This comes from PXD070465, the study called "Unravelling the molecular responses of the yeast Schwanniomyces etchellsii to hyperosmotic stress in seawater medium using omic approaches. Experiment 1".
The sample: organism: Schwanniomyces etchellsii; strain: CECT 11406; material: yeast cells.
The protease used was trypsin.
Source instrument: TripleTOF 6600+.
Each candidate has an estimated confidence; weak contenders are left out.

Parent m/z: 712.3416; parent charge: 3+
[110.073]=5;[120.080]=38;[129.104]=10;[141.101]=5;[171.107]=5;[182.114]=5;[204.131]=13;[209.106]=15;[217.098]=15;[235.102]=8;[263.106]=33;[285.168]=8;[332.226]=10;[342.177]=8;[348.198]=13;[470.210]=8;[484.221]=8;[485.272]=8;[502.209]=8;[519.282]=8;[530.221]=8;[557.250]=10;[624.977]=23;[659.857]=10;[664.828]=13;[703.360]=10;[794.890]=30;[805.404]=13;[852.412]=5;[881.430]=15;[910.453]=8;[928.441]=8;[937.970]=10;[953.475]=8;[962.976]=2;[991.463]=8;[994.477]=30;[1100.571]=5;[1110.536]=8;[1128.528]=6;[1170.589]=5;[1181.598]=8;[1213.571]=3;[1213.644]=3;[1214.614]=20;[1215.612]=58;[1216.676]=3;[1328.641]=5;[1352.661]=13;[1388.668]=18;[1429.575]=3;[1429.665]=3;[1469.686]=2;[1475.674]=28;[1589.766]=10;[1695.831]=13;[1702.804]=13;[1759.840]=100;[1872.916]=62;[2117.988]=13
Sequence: FDLGNLM[Oxidation]SLHGEGASEEKGK
Assignment confidence: near certain, 99%
Mods: oxidation on M7
Precursor error: +1.4 ppm
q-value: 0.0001
Observed mass: 2134.003 Da
What each peak is: 110.073 is imm H, 120.080 is imm F, 204.131 is y2, 263.106 is b2, 332.226 is y3, 348.198 is a3, 530.221 is b5-17, 624.977 is y18^3+, 664.828 is y13^2+, 794.890 is y15^2+, 805.404 is y8, 928.441 is y18-17^2+, 991.463 is y10, 994.477 is y19^2+, 1110.536 is y11-18, 1128.528 is y11, 1328.641 is y13, 1475.674 is y14, 1695.831 is y17-64, 1702.804 is y16, 1759.840 is y17, 1872.916 is y18